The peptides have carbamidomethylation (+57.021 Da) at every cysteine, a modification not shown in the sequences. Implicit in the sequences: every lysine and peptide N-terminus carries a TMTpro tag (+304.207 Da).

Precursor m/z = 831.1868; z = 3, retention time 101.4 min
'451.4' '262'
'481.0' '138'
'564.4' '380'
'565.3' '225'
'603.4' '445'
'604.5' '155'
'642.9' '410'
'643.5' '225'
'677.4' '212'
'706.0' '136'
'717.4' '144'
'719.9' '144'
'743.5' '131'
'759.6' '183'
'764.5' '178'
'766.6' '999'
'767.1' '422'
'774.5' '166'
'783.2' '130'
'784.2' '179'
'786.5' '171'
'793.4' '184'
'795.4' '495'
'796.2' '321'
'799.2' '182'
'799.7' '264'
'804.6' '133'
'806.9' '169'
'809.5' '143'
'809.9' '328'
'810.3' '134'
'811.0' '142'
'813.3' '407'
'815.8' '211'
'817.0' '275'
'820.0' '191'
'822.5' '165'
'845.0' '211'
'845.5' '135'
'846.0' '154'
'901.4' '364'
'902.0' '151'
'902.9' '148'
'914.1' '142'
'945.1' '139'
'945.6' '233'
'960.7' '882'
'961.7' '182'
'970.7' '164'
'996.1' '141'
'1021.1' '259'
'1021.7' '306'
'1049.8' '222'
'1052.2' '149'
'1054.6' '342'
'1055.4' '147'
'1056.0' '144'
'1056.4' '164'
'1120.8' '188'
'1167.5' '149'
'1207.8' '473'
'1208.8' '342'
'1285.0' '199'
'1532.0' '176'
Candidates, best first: {"AQVPPPLLSPQVPVSLLK": "99%"}
PTMs: only the fixed ones | Calculated monoisotopic mass: 2490.5435 Da | Bonds covered: 9 of 17 | Protein match: Trinucleotide repeat-containing gene 6A protein (TNRC6A, Q8NDV7) | Residues: 1364-1381 | Taxon: Homo sapiens | Neutral mass: 2490.539 Da | Residues the ladder does not order: A1-V3, P10-V12, P13-V14
Peaks accounted for: 766.6 (b12++), 960.7 (y6), 1207.8 (b9), 603.4 (b3), 642.9 (y9++), 564.4 (y2), 1208.8 (b9 isotope), 799.7 (y12++), 451.4 (y1), 1021.1 (b17++), 677.4 (y3), 1285.0 (y9), 1120.8 (b8), 961.7 (y6 isotope), 764.5 (y4), 1532.0 (b12), 945.1 (y15++), 481.0 (y6++)

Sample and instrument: The analysed material came from Homo sapiens. Recorded for this sample: material: cultured cells; extract: OOPS interface (RNA-bound proteins); mixed conditions: mesothelioma patient-derived cell lines 7T, 8T, 13T and healthy primary control cells. The digest was prepared with trypsin. Fragment spectra were generated by CID and measured on Orbitrap Fusion Lumos. Expect fragment mass errors of up to 0.5 m/z.